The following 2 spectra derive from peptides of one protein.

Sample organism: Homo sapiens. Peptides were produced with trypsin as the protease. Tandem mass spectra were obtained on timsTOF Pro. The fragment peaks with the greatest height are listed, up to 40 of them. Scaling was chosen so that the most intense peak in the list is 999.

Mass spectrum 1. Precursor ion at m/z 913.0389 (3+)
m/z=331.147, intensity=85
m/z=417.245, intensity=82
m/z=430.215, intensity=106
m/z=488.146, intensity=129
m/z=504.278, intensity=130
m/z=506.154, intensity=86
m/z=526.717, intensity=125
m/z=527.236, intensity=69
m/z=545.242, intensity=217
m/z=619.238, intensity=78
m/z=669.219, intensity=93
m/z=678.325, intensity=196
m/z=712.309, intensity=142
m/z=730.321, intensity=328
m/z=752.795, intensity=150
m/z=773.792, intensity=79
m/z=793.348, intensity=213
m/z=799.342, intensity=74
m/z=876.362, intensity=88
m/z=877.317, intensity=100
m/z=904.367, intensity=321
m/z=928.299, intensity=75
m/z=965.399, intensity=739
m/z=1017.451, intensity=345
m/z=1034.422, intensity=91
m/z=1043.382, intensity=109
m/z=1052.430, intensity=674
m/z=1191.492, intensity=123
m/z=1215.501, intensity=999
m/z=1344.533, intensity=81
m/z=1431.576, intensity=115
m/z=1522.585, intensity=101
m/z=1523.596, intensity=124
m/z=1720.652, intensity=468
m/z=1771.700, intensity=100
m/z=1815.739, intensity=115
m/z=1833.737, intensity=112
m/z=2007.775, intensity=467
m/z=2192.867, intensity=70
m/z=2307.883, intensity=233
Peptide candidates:
* GVC[+71.0371]VDGQC[+71.0371]IC[+71.0371]DSEYSGDDC[+71.0371]SELR	99%
Matched peaks: {"417.245": "y(3) +ELR", "504.278": "y(4) +S", "678.325": "y(5) +C[+71.0371]", "793.348": "y(6) +D", "965.399": "y(8) +GD", "1052.430": "y(9) +S", "526.717": "y(9)^2", "1215.501": "y(10) +Y", "1344.533": "y(11) +E", "1431.576": "y(12) +S", "773.792": "y(13)^2 +D", "1720.652": "y(14) +C[+71.0371]", "1833.737": "y(15) +I", "2007.775": "y(16) +C[+71.0371]", "2192.867": "y(18) +GQ", "2307.883": "y(19) +D", "331.147": "b(3) +GVC[+71.0371]", "430.215": "b(4) +V", "545.242": "b(5) +D", "730.321": "b(7) +GQ", "904.367": "b(8) +C[+71.0371]", "1017.451": "b(9) +I", "1191.492": "b(10) +C[+71.0371]", "1522.585": "b(13) +DSE", "1034.422": "y(9)-H2O", "1815.739": "y(15)-H2O", "527.236": "b(5)-H2O", "712.309": "b(7)-H2O", "506.154": "internal C[+71.0371]DSE", "1523.596": "b(13) M+1"}

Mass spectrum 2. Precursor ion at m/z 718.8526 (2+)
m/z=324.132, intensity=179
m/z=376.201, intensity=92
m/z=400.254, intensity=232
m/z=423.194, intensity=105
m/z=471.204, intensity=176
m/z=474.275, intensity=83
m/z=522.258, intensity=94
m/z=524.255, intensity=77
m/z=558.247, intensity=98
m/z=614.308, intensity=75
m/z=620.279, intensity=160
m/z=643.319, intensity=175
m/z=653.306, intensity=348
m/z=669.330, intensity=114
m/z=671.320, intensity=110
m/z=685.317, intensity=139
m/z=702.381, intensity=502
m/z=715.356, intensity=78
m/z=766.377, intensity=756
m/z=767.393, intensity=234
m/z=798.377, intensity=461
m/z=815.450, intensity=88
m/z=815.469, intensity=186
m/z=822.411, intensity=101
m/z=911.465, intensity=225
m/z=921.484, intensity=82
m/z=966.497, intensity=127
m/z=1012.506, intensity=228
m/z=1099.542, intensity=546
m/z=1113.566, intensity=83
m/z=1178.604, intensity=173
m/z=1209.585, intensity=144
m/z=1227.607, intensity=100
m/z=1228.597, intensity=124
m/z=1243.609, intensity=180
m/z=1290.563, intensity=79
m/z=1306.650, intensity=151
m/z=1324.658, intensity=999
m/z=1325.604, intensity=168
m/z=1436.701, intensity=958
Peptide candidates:
* GHEFSIPFVEM[+15.9949]K	99%
Matched peaks: {"423.194": "y(3) +EM[+15.9949]K", "522.258": "y(4) +V", "669.330": "y(5) +F", "766.377": "y(6) +P", "966.497": "y(8) +SI", "1113.566": "y(9) +F", "324.132": "b(3) +GHE", "471.204": "b(4) +F", "671.320": "b(6) +SI", "1290.563": "b(11)", "702.381": "y(6)-CH4SO", "815.469": "y(7)-CH4SO", "653.306": "b(6)-H2O", "643.319": "a(6)", "1436.701": "parent", "620.279": "internal PFVEM[+15.9949]"}

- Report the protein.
  Tenascin-R (TNR, Q92752).

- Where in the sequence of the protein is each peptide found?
  GVCVDGQCICDSEYSGDDCSELR (212-234), GHEFSIPFVEMK (1328-1339).

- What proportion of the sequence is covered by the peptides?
  35 of 1358 residues (3%).